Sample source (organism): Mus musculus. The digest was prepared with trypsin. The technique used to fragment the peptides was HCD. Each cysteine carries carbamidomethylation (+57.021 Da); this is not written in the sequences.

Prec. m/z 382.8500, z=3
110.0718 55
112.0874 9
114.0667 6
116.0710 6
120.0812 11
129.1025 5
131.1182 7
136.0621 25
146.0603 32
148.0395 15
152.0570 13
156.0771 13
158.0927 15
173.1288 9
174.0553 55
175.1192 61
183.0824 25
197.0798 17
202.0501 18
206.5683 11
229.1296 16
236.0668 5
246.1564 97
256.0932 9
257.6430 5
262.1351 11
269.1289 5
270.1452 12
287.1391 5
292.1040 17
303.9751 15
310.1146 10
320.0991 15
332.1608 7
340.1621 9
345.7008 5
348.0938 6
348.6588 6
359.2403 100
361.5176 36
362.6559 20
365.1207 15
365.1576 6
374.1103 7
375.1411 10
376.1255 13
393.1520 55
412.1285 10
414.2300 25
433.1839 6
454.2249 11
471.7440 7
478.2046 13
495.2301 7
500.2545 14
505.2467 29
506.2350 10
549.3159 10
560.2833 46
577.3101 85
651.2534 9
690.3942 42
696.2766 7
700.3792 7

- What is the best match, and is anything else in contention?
  M(+15.99)GDHLW(+31.99)IAR
How sure: 90%
Lower-ranked matches: none

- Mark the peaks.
  imm H 110.0718, imm R-NH3 112.0874, y(1)-NH3 158.0927, y(1) 175.1192, y(2)-NH3 229.1296, y(2) 246.1564, b(3)-CH4SO 256.0932, internal-GDH 310.1146, internal-LW(+31.99) 332.1608, y(5)++ 345.7008, y(3) 359.2403, parent-CH4SO+++ 361.5176, b(4)-CH4SO 393.1520, y(6)++ 414.2300, y(7)++ 471.7440, y(8)++ 500.2545, b(5)-CH4SO 506.2350, y(4)-NH3 560.2833, y(4) 577.3101, y(5) 690.3942